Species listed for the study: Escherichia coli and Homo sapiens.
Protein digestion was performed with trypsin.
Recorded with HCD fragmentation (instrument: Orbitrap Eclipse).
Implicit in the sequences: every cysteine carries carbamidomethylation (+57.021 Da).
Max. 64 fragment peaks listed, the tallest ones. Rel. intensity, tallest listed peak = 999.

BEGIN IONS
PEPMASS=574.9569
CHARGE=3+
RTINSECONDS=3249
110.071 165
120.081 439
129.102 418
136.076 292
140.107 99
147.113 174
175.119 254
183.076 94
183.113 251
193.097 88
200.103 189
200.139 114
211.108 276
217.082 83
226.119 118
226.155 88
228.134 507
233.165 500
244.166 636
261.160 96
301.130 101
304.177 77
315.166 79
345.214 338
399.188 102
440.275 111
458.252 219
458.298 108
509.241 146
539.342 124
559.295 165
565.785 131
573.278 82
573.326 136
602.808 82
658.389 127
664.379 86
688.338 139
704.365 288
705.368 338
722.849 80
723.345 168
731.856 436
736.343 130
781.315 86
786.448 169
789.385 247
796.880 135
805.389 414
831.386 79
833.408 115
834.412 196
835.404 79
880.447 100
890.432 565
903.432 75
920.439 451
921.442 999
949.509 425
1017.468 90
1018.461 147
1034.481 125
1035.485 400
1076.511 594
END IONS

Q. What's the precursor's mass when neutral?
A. 1721.849 Da. Working: subtract the proton mass 1.00728 from the m/z, then multiply by 3.

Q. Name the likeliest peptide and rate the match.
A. IFGSNKWTTEQQQR
Match probability: 99%

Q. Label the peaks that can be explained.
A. 1076.511 [y8], 890.432 [y7], 233.165 [a2], 120.081 [immonium F], 731.856 [y12(2+)], 805.389 [y13(2+)], 175.119 [y1], 789.385 [y6], 723.345 [y12-NH3(2+)], 559.295 [y4], 688.338 [y5], 796.880 [y13-NH3(2+)], 261.160 [b2], 602.808 [y9(2+)], 722.849 [y12-H2O(2+)]
Further peaks fit a co-eluting peptide: LNSEMDITPK (2+, m/z 574.29): 147.113 [y1], 228.134 [b2], 244.166 [y2], 315.166 [b3], 345.214 [y3], 458.298 [y4], 573.326 [y5], 704.365 [y6], 833.408 [y7], 920.439 [y8], 1034.481 [y9]